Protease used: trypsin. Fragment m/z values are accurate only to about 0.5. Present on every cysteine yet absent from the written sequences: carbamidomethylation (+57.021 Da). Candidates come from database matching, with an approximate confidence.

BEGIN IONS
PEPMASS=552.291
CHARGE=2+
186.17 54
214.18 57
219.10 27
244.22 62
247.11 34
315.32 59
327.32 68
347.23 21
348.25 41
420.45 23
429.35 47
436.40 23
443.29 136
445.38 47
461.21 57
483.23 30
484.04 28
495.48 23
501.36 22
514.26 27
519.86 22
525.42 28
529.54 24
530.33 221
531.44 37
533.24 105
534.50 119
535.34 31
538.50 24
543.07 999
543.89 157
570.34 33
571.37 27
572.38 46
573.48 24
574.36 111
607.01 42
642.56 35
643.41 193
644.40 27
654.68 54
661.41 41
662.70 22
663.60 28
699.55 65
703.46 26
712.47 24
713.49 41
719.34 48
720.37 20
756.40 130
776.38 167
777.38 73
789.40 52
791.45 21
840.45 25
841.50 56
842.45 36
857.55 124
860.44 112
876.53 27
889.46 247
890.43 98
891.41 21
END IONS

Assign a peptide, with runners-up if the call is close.
DMTLLSQAPK (confidence 99%)

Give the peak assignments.
219.10 a2, 244.22 y2, 247.11 b2, 315.32 y3, 348.25 b3, 443.29 y4, 461.21 b4, 530.33 y5, 531.44 y5 13C, 543.07 prec-H2O²⁺, 574.36 b5, 643.41 y6, 644.40 y6 13C, 661.41 b6, 756.40 y7, 789.40 b7, 857.55 y8, 860.44 b8

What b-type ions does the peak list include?
b2, b3, b4, b5, b6, b7 and b8.

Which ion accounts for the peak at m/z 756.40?
m/z 756.40 represents y7, namely the last 7 residues (LLSQAPK), charge 1+.

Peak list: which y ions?
y2, y3, y4, y5, y6, y7 and y8.